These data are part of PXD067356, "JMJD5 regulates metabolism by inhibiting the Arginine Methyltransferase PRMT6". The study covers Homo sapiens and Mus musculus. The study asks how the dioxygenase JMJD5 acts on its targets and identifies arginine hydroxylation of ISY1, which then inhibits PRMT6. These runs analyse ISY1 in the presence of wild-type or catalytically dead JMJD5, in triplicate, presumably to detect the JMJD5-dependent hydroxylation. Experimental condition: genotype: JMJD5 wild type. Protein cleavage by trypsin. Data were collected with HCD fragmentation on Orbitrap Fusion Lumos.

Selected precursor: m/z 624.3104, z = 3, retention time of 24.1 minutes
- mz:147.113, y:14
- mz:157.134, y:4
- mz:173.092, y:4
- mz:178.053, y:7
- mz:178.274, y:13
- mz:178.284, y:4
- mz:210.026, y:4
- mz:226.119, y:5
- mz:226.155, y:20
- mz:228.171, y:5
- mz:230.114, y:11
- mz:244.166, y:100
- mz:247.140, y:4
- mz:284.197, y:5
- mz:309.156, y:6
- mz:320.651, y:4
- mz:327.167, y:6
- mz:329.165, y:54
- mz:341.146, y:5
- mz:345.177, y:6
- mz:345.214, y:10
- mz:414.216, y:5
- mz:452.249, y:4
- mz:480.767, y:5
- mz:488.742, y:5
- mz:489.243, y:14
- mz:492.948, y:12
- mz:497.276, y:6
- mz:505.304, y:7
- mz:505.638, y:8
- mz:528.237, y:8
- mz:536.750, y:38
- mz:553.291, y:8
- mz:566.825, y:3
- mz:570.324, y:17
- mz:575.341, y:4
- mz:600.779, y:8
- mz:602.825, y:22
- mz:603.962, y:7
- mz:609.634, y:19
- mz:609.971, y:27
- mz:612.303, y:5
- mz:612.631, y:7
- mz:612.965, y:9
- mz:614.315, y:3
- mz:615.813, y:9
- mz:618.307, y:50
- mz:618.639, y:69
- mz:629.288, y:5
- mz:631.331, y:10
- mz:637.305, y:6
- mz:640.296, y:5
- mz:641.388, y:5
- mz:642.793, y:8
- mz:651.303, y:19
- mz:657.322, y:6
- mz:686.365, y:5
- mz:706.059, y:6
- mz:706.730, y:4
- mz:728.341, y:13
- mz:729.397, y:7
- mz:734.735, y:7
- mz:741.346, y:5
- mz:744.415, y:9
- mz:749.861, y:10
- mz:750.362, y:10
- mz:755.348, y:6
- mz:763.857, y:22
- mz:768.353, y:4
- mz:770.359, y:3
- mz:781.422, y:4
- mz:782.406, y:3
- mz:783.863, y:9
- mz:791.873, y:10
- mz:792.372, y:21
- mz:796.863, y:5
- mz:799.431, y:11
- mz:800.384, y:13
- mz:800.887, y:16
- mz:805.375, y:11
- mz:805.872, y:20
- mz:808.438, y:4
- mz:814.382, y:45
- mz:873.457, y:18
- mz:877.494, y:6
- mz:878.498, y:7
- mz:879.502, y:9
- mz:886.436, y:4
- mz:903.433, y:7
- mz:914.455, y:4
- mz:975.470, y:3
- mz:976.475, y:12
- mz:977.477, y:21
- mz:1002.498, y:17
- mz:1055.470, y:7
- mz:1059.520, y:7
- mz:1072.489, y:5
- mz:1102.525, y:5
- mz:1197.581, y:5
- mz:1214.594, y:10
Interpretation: (+43.01)-RRWDQTADQTPGATPK (weak, 50%)
What each peak is: 244.17 (y2), 618.64 (precursor-NH3³⁺), 329.17 (b4²⁺), 618.31 (precursor-H2O³⁺), 814.38 (b14²⁺), 536.75 (b8²⁺), 763.86 (b13²⁺), 805.87 (b14-NH3²⁺), 226.16 (y2-H2O), 651.30 (b10²⁺), 570.32 (y6), 147.11 (y1), 728.34 (b12²⁺), 799.43 (y8), 805.38 (b14-H2O²⁺), 230.11 (internal QT), 1214.59 (y12), 345.21 (y3), 528.24 (b8-NH3²⁺), 600.78 (b9²⁺), 642.79 (b10-NH3²⁺), 1055.47 (b8-NH3), 755.35 (b13-NH3²⁺), 657.32 (b4), 327.17 (internal QTP), 309.16 (internal QTP-H2O), 226.12 (internal PGA), 640.30 (b4-NH3), 1072.49 (b8), 1197.58 (y12-NH3), 320.65 (b4-NH3²⁺), 768.35 (b5-NH3), 173.09 (internal TA), 914.46 (y9), 886.44 (b6), 781.42 (y8-H2O), 782.41 (y8-NH3)